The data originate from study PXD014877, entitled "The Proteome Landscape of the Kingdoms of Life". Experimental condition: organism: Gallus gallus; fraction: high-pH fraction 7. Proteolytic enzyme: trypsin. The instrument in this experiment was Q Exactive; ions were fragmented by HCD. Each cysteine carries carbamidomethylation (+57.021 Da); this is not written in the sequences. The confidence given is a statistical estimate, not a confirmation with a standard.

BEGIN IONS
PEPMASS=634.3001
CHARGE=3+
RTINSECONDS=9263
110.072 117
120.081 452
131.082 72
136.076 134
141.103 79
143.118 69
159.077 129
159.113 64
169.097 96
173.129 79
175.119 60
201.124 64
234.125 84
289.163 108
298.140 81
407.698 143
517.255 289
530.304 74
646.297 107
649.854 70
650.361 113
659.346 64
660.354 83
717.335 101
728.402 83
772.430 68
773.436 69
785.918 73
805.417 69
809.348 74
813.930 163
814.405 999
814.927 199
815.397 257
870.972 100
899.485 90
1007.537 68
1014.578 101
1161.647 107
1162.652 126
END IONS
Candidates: {"QATFEYSFIPAEPMGGR": "90%"}
Formula: C86H125N21O26S
Theoretical neutral mass: 1899.8825 Da
Error: -2.1 ppm
Share of listed intensity explained: 29%
Backbone bonds with an ion: 6 of 16
Order taken from the database: Q1-I9, P13-M14
Labelled peaks: 120.081 [F immonium], 136.076 [Y immonium], 175.119 [y1], 289.163 [y3], 298.140 [PAE internal], 407.698 [y8 2+], 517.255 [y5], 646.297 [y6], 717.335 [y7], 809.348 [b7-H2O]